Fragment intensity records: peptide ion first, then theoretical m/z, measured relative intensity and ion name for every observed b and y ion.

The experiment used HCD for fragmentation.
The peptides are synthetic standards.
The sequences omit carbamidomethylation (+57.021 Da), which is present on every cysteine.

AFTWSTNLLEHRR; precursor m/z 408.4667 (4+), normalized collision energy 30
175.119|44.0 y1+, 219.113|33.0 b2+, 234.643|21.0 y3++,
299.164|16.0 y4++, 320.160|12.0 b3+, 355.706|63.0 y5++,
412.248|64.0 y6++, 468.279|13.0 y3+, 469.270|100.0 y7++,
519.794|45.0 y8++, 563.310|93.0 y9++, 597.322|6.0 y4+,
656.349|26.0 y10++, 706.873|7.0 y11++, 710.406|3.0 y5+

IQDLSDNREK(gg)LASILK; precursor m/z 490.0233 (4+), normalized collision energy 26
147.113|17.0 y1+, 242.150|38.0 b2+, 260.197|11.0 y2+,
357.177|19.0 b3+, 373.281|6.0 y3+, 429.258|10.0 y10+++,
438.553|9.0 b10+++, 460.313|40.0 y4+, 470.261|6.0 b4+,
496.611|6.0 y12+++, 499.927|8.0 b12+++, 531.350|57.0 y5+,
534.305|9.0 y13+++, 557.293|6.0 b5+, 572.648|20.0 y14+++,
586.362|5.0 y9++, 604.327|6.0 b15+++, 615.334|33.0 y15+++,
643.383|29.0 y10++, 644.434|18.0 y6+, 657.326|9.0 b10++,
700.896|34.0 y11++, 744.412|100.0 y12++, 800.954|11.0 y13++,
858.468|5.0 y14++

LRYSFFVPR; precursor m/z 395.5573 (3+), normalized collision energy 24
136.589|5.0 y2++, 175.119|15.0 y1+, 186.124|3.0 y3++,
259.658|5.0 y4++, 260.648|2.0 b4++, 270.192|3.0 b2+,
272.172|100.0 y2+, 334.182|2.0 b5++, 371.240|52.0 y3+,
407.716|2.0 b6++, 433.256|3.0 b3+, 518.309|71.0 y4+,
520.288|33.0 b4+, 536.290|2.0 y8++, 665.377|4.0 y5+,
667.356|58.0 b5+, 814.425|48.0 b6+, 913.493|2.0 b7+

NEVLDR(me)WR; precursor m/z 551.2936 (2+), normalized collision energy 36
175.119|48.3 y1+, 244.093|100.0 b2+, 323.675|5.0 y4++,
343.161|41.7 b3+, 361.198|20.0 y2+, 380.217|5.0 y5++,
429.751|58.3 y6++, 494.272|13.3 y7++, 531.315|16.7 y3+,
571.272|3.3 b5+, 646.342|5.0 y4+, 741.389|15.0 b6+,
759.426|8.3 y5+, 858.494|5.0 y6+, 927.468|5.0 b7+

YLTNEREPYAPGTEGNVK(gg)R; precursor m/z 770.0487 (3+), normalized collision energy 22
175.119|2.0 y1+, 277.155|6.0 b2+, 378.202|2.0 b3+,
417.257|3.0 y2+, 459.244|2.0 y7++, 502.246|2.0 b8++,
516.325|1.0 y3+, 536.281|100.0 y9++, 571.799|13.0 y10++,
583.777|6.0 b9++, 619.296|16.0 b10++, 630.368|1.0 y4+,
667.822|2.0 b11++, 687.390|13.0 y5+, 696.333|2.0 b12++,
701.857|3.0 y12++, 746.857|2.0 b13++, 777.389|1.0 b6+,
811.378|2.0 b14++, 816.432|6.0 y6+, 844.429|3.0 y14++,
906.432|4.0 b7+, 908.950|2.0 y15++, 917.480|3.0 y7+,
946.445|1.0 b17++, 965.972|5.0 y16++, 974.501|7.0 y8+,
1016.496|20.0 y17++, 1067.514|1.0 b18++, 1071.554|31.0 y9+,
1073.038|1.0 y18++, 1142.591|3.0 y10+, 1166.548|8.0 b9+,
1237.585|44.0 b10+

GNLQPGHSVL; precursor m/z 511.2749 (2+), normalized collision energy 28
132.102|10.0 y1+, 172.072|43.0 b2+, 285.156|37.0 b3+,
396.193|8.0 b8++, 413.214|6.0 b4+, 425.743|2.0 y8++,
445.728|1.0 b9++, 455.261|5.0 y4+, 512.283|4.0 y5+,
609.336|100.0 y6+, 737.394|8.0 y7+, 791.379|2.0 b8+,
850.478|4.0 y8+, 890.448|9.0 b9+